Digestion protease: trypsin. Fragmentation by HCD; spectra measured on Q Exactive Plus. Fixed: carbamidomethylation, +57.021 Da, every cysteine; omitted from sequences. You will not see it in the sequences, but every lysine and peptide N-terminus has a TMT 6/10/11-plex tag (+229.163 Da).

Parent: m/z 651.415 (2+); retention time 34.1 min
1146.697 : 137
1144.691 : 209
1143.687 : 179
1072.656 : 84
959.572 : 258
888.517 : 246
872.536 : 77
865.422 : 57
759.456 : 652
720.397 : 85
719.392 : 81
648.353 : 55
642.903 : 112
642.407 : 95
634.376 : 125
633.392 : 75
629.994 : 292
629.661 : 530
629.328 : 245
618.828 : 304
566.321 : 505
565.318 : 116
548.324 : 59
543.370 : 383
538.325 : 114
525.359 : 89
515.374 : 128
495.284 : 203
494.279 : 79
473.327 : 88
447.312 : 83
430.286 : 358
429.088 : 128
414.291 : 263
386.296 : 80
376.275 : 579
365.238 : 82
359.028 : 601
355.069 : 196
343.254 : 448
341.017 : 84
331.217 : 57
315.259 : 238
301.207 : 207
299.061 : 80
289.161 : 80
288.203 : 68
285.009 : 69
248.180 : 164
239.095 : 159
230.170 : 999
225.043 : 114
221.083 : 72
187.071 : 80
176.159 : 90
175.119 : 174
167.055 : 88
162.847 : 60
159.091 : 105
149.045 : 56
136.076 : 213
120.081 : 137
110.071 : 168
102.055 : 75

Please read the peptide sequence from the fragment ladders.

A neutral mass of 1300.815 Da follows from the precursor at m/z 651.415 with charge 2+.

Take water plus a proton (19.018) as the start and read the y series from the C-terminus:
y1 376.275: +357.257 = K(+229.16)
y2 447.312: +71.037 = A
y 759.456: +312.144 = unidentified residues
y 872.536: +113.080 = L/I
y 959.572: +87.036 = S
From the final y ion to the full peptide (MH+): 342.25 = L/I with the terminal +229.16

b series, N-terminal residue first, counted from a proton (1.007):
b1 343.254: +342.247 = L/I with the terminal +229.16
b2 430.286: +87.032 = S
b3 543.370: +113.084 = L/I

Partial sequence: LSL(312.144 Da)AK. Mass does not tell L from I, so L stands for either.

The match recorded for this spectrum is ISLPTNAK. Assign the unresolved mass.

312.144 Da is PTN, whose residues add up to 312.143.
Its calculated mass is 1300.812 Da, and the precursor gives 1300.815.

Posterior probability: 98%
Identified fragments:
- intact tag, 230.170
- a1, 315.259
- b1, 343.254
- y1, 376.275
- b2, 430.286
- y2, 447.312
- a3, 515.374
- b3-H2O, 525.359
- b3, 543.370
- prec-H2O^2, 642.407
- prec-NH3^2, 642.903
- y5, 759.456
- y6, 872.536
- y7, 959.572